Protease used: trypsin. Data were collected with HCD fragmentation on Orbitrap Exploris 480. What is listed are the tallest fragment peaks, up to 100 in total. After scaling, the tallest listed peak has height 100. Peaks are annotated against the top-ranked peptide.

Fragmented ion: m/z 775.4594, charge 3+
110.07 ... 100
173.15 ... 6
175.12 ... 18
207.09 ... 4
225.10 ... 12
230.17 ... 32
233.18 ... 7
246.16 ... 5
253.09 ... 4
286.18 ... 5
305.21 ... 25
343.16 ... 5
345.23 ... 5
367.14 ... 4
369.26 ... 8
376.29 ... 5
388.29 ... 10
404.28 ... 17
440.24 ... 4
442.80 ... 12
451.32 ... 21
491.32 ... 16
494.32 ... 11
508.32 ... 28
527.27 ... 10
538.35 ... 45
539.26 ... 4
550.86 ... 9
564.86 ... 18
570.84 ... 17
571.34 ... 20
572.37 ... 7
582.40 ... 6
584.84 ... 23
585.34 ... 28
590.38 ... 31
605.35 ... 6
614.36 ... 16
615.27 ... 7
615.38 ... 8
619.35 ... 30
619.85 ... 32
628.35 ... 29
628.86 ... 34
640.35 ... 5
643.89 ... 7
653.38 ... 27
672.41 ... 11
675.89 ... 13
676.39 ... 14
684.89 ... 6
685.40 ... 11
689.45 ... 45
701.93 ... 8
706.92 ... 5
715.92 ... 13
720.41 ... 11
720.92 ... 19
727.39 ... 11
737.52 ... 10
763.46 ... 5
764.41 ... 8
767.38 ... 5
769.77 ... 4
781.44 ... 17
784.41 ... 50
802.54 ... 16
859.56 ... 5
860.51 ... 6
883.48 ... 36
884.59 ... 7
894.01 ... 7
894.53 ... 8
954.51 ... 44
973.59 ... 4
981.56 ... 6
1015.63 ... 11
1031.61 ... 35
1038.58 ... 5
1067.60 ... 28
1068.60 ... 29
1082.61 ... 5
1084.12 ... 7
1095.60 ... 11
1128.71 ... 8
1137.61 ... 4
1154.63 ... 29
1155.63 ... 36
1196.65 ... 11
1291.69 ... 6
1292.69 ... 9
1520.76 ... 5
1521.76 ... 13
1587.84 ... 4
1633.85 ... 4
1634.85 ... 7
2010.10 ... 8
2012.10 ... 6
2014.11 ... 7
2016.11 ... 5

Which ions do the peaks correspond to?
mz,ion
451.32,y1+
538.35,y2+
653.38,y3+
781.44,y4+
894.53,y5+
981.56,y6+
1038.58,y7+
1095.60,y8+
1196.65,y9+
1587.84,y12+
737.52,b1+
369.26,b1++
884.59,b2+
442.80,b2++
1015.63,b3+
508.32,b3++
1128.71,b4+
564.86,b4++
615.38,b5++
643.89,b6++
672.41,b7++
715.92,b8++
894.01,b11++
764.41,y4-NH3+
706.92,b8-H2O++
763.46,b9-H2O++
305.21,intact tag

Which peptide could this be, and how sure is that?
(+304.21)-K(+304.21)FMITGGSLQDSK(+304.21), confident

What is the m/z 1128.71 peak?
You are looking at b4+ at m/z 1128.71, which corresponds to the first 4 residues (KFMI), charge 1+.

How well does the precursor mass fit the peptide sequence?
Calculation gives m/z 775.4537, hence an error of +7.4 ppm.

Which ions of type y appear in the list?
y1, y2, y3, y4, y5, y6, y7, y8, y9 and y12.